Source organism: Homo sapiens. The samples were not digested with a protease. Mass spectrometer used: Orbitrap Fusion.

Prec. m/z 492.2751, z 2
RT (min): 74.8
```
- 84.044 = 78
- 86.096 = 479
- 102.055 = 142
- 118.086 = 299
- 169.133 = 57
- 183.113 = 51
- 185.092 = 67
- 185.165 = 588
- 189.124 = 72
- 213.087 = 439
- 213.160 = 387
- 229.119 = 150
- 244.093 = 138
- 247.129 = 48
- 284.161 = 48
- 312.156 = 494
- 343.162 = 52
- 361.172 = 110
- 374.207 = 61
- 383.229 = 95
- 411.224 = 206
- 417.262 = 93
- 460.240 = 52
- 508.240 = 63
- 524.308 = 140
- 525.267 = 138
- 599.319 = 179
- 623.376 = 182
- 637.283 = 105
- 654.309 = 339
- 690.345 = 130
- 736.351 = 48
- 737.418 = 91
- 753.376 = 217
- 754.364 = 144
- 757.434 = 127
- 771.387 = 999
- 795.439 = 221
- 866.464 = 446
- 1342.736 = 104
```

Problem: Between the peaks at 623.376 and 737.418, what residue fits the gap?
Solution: That is a gap of 114.042, so it matches asparagine (N) (residue mass 114.043).

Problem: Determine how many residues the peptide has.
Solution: Residues: 9.

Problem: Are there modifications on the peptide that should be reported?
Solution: No modifications to list.

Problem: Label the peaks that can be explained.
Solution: 84.044 immonium E-H2O, 86.096 immonium L/I, 102.055 immonium E, 118.086 y1, 185.092 int. PD-CO, 185.165 a2, 213.087 int. PD, 213.160 b2, 229.119 y2-H2O, 244.093 int. NE, 247.129 y2, 312.156 int. VPD, 343.162 y3-H2O, 361.172 y3, 411.224 int. VPDV, 460.240 y4, 524.308 b5, 525.267 int. PDVVN, 623.376 b6, 654.309 int. PDVVNE, 737.418 b7, 753.376 y7-H2O, 754.364 y7-NH3, 771.387 y7, 866.464 b8

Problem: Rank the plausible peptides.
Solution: LVPDVVNEV
Certainty: 99%
Not ruled out: nothing close

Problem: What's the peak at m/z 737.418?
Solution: m/z 737.418, ion b7, the first 7 residues (LVPDVVN), charge 1+.

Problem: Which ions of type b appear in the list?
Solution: b2, b5, b6, b7 and b8.